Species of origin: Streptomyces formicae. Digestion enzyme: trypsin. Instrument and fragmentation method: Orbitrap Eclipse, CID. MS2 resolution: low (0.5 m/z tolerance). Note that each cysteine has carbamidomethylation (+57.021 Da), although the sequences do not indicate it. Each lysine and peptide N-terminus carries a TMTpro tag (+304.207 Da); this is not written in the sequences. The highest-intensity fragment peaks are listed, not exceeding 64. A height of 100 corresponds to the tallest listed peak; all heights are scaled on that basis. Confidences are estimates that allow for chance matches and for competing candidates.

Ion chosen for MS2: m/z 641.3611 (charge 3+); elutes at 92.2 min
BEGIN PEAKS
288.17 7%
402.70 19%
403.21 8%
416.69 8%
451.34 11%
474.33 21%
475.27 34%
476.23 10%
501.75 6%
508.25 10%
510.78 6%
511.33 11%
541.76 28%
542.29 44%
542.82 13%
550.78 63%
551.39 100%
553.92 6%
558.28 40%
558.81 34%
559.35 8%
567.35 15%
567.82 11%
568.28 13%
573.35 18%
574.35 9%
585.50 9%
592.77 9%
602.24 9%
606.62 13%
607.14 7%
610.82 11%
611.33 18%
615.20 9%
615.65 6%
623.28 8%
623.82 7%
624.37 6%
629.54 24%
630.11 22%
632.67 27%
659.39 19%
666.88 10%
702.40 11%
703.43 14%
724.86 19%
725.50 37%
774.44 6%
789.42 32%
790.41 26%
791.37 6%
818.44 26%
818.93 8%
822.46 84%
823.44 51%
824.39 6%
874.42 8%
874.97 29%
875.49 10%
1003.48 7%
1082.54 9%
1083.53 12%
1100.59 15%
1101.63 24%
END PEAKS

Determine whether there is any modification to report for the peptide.
No, there is none to report.

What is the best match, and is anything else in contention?
1. AVPSYPTISEVWLR [secure]

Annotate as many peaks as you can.
288.17 (y2), 474.33 (y3), 475.27 (b2), 476.23 (b2 isotope), 501.75 (b7-H2O 2+), 510.78 (b7 2+), 550.78 (y9 2+), 558.28 (b8-H2O 2+), 567.35 (b8 2+), 573.35 (y4), 574.35 (y4 isotope), 611.33 (b9 2+), 632.67 (y10 2+), 659.39 (b4), 702.40 (y5), 724.86 (b11 2+ or y12 2+), 789.42 (y6), 818.44 (b12 2+), 822.46 (b5), 823.44 (b5 isotope), 874.97 (b13 2+), 1003.48 (y8), 1082.54 (y9-H2O), 1083.53 (y9-NH3), 1100.59 (y9)

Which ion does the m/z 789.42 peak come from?
Identity of m/z 789.42: y6 - the last 6 residues (SEVWLR), charge 1+.

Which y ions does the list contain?
y2, y3, y4, y5, y6, y8, y9 and y10.